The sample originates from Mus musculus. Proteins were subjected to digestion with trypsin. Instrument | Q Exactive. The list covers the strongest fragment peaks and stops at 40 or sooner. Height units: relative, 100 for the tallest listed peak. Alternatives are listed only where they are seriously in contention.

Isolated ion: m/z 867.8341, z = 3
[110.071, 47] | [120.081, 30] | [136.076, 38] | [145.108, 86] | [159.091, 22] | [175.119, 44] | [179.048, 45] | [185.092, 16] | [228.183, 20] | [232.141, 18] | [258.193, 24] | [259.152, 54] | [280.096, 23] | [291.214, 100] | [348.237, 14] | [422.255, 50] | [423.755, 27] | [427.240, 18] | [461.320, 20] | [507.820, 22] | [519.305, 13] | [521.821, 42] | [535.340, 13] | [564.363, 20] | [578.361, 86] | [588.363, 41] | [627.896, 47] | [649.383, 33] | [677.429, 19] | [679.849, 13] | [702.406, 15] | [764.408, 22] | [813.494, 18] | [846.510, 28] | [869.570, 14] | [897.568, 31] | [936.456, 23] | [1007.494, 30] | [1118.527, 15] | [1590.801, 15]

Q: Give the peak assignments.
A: y1 +K[iTRAQ4plex] 291.21; y2 +M 422.26; y3 +L 535.34; y4 +N 649.38; y5 +D 764.41; y7 +GD 936.46; y8 +A 1007.49; b1 +[iTRAQ4plex]-N 259.15; b3 +PA 427.24; b5 +FK[iTRAQ4plex] 846.51; b5^2 423.76; b7^2 +PV 521.82; b8^2 +L 578.36; b9^2 +V 627.90; b10^2 +V 677.43; y9-NH3 1118.53; int. PAFK[iTRAQ4plex] 588.36; F immonium 120.08; cleaved tag 145.11

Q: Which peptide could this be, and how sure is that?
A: [iTRAQ4plex]-NPAFK[iTRAQ4plex]PVLVVIQAGDDNLMK[iTRAQ4plex] (prob. 99%)

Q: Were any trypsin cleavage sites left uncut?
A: None were missed.

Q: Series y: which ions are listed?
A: y1, y2, y3, y4, y5, y7 and y8.